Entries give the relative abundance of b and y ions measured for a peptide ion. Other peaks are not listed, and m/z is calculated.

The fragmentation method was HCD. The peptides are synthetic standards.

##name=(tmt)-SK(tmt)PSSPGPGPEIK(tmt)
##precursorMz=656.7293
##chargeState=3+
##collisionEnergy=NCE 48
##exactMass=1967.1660
1. 317.202/29 (b1)
2. 337.734/14 (b2(2+))
3. 358.231/9 (y4(2+))
4. 376.276/100 (y1)
5. 386.260/10 (b3(2+))
6. 429.776/23 (b4(2+))
7. 435.268/8 (y6(2+))
8. 473.292/41 (b5(2+))
9. 489.360/65 (y2)
10. 521.818/3 (b6(2+))
11. 550.329/21 (b7(2+))
12. 618.402/22 (y3)
13. 627.366/6 (b9(2+))
14. 674.460/29 (b2)
15. 715.455/34 (y4)
16. 772.477/36 (y5)
17. 858.545/6 (b4)
18. 869.529/20 (y6)
19. 926.551/14 (y7)
20. 945.577/7 (b5)
21. 1023.604/13 (y8)
22. 1099.651/5 (b7)

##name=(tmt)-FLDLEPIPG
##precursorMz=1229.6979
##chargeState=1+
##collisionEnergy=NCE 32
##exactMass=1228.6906
1. 173.092/22 (y2)
2. 286.176/1 (y3)
3. 377.239/27 (b1)
4. 383.229/1 (y4)
5. 490.323/17 (b2)
6. 605.350/100 (b3)
7. 718.434/34 (b4)
8. 847.476/73 (b5)
9. 944.529/18 (b6)
10. 1057.613/7 (b7)

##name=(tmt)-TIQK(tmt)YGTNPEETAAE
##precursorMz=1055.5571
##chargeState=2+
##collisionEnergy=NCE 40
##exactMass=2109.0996
1. 148.060/10 (y1)
2. 219.098/10 (y2)
3. 290.135/2 (y3)
4. 331.218/33 (b1)
5. 444.302/19 (b2)
6. 572.361/19 (b3)
7. 625.879/19 (b7(2+))
8. 682.901/100 (b8(2+))
9. 731.427/11 (b9(2+))
10. 795.948/38 (b10(2+))
11. 860.470/27 (b11(2+))
12. 910.993/7 (b12(2+))
13. 929.618/13 (b4)
14. 946.512/2 (b13(2+))
15. 1092.682/7 (b5)
16. 1149.703/5 (b6)
17. 1250.751/2 (b7)
18. 1364.794/9 (b8)

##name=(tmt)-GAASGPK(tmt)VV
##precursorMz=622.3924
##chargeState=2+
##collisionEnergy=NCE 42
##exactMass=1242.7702
1. 287.192/37 (b1)
2. 358.229/62 (b2)
3. 429.266/60 (b3)
4. 514.319/100 (b7(2+))
5. 516.298/62 (b4)
6. 563.853/27 (b8(2+))
7. 573.319/77 (b5)
8. 671.465/45 (y4)
9. 728.487/43 (y5)
10. 815.519/42 (y6)
11. 886.556/18 (y7)
12. 957.593/10 (y8)

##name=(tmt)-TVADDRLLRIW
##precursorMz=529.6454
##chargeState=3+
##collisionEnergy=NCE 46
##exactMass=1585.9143
1. 205.097/24 (y1)
2. 318.181/9 (y2)
3. 331.218/69 (b1)
4. 428.779/26 (y6(2+))
5. 430.286/84 (b2)
6. 444.243/32 (b6(2+))
7. 474.282/21 (y3)
8. 486.293/32 (y7(2+))
9. 500.785/13 (b7(2+))
10. 501.323/38 (b3)
11. 587.366/38 (y4)
12. 616.350/100 (b4)
13. 700.450/33 (y5)
14. 731.377/23 (b5)